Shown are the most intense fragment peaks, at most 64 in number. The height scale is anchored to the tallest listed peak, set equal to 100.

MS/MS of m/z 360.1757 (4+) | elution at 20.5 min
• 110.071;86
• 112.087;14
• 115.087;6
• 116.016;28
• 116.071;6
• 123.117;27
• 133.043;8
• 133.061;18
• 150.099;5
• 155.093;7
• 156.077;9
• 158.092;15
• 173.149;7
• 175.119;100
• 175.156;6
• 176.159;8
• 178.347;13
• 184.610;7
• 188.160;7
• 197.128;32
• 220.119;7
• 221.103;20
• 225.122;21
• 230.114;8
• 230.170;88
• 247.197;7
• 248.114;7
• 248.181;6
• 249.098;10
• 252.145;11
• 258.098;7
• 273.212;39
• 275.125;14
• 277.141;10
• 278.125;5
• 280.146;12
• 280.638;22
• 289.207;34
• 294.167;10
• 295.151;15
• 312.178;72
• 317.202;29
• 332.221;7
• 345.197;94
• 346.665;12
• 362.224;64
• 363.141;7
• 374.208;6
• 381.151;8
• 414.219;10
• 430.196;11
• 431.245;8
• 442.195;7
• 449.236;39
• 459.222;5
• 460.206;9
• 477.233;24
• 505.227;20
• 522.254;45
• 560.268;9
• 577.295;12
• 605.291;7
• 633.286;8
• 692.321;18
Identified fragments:
110.071 → H immonium
112.087 → R-NH3 immonium
133.043 → C(cam) immonium
158.092 → y1-NH3
175.119 → y1
225.122 → y3(2+)
230.170 → whole tag
275.125 → internal HH
280.638 → y4-NH3(2+)
294.167 → y2-H2O
295.151 → y2-NH3
312.178 → y2
317.202 → a1
345.197 → b1
346.665 → y5(2+)
381.151 → internal DQH
449.236 → y3
477.233 → a2
505.227 → b2
560.268 → y4-NH3
577.295 → y4
605.291 → a3
633.286 → b3
692.321 → y5
ID: [TMT6plex]-DC[Carbamidomethyl]QIDQHHR
How sure: 0.99
Other contenders: nothing close
Modifications: a TMT 6/10/11-plex tag on the N-terminus and carbamidomethylation on C2
Chemical formula: C55[13C]4H93N20[15N]O19S
Mass error: -3.1 ppm
Explained intensity: 58%
Precursor neutral mass: 1436.674 Da

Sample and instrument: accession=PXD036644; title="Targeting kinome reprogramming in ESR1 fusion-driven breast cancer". Organisms in this study: Homo sapiens and Mus musculus. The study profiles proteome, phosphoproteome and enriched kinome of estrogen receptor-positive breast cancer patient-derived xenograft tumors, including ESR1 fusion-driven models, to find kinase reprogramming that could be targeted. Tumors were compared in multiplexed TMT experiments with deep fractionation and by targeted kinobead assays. Experimental condition: material: patient-derived xenograft tumor; clinical group: ER-positive breast cancer; fraction: 05. The proteins had been digested by trypsin. The measurements used LTQ Orbitrap as the mass spectrometer and HCD for fragmentation.